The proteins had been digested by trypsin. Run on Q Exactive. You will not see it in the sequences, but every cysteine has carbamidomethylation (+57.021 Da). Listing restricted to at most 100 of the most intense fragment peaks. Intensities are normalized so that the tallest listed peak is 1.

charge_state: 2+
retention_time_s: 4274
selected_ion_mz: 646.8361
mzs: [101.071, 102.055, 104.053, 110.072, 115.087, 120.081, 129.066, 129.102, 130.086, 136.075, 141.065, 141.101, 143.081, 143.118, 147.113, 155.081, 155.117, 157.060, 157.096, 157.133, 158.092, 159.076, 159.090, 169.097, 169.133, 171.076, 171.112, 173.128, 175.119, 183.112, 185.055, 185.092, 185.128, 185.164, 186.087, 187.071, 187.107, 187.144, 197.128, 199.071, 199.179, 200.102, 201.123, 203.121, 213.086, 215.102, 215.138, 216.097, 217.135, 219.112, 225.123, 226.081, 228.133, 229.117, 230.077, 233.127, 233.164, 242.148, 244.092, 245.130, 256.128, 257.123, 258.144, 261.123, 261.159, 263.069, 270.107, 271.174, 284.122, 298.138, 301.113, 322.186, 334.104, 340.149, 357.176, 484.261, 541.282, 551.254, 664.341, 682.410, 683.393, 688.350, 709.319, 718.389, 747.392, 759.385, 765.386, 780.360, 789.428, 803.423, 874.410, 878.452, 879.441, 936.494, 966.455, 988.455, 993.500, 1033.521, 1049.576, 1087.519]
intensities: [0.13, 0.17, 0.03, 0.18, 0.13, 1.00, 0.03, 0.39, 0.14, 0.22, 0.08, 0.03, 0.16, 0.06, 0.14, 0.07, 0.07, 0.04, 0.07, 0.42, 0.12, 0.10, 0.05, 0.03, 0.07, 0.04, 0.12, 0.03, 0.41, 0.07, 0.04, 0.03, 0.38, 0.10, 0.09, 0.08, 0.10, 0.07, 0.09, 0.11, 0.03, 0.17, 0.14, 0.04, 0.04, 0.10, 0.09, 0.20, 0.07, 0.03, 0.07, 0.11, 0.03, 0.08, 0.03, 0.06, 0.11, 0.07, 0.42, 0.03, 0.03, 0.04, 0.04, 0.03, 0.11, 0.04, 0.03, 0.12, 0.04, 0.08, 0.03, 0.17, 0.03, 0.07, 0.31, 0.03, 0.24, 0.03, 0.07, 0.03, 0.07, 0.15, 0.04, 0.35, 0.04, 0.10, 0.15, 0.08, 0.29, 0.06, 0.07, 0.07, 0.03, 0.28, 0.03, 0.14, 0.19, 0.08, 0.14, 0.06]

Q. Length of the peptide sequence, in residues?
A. Length: 11 residues.

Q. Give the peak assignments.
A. 102.055 [Imm-E], 104.053 [Imm-M], 120.081 [Imm-F], 158.092 [y1-17], 175.119 [y1], 216.097 [a2], 226.081 [b2-18], 244.092 [b2], 271.174 [y2-17], 340.149 [b3-17], 357.176 [b3], 718.389 [y6], 789.428 [y7], 936.494 [y8], 1049.576 [y9]

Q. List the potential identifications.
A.
  NELFAPTMTLR [0.99]

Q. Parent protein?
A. C2 domain-containing protein (PANT1444_LOCUS6956, A0A7S0HGU0), residues 853 to 863 (other genes whose proteins hold it: 1).

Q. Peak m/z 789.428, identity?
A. It is y7 at m/z 789.428: the last 7 residues (APTMTLR), charge 1+.

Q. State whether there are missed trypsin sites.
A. Missed cleavages: none.

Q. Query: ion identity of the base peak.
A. The ion at m/z 120.081 is Imm-F, corresponding to the immonium ion of phenylalanine.